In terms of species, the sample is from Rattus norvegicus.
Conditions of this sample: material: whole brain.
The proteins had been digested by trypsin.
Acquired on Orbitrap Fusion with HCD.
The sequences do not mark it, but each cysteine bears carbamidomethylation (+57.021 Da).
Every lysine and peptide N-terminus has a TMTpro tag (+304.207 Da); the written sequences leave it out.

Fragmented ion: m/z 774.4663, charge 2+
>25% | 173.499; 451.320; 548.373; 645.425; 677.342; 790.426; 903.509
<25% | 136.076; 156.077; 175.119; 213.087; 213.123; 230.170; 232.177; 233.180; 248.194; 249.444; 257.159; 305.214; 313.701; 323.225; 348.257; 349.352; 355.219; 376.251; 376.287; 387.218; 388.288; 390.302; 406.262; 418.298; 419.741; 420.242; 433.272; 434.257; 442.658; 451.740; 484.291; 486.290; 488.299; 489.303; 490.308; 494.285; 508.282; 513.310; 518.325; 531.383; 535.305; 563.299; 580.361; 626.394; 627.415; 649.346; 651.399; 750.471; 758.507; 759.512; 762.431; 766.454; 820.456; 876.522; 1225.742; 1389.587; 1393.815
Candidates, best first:
#1 EENIIPPK (99%)
Mods: only the fixed ones | Elemental formula: C58[13C]14H120N12[15N]4O20 | Calculated monoisotopic mass: 1546.9216 Da | Precursor error: -2.3 ppm | Intensity explained: 58% | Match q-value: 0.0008 | Protein: Myosin phosphatase Rho interacting protein (Mprip, A0A0G2JUR5) | Position in protein: 1286-1293 | Taxon: Rattus norvegicus | Measured neutral mass: 1546.918 Da | Stretches of unproven order: none
Marked peaks: 305.214 [cleaved tag]; 406.262 [a1]; 434.257 [b1]; 451.320 [y1]; 535.305 [a2]; 548.373 [y2]; 563.299 [b2]; 627.415 [y3-H2O]; 645.425 [y3]; 649.346 [a3]; 677.342 [b3]; 758.507 [y4]; 762.431 [a4]; 790.426 [b4]; 903.509 [b5]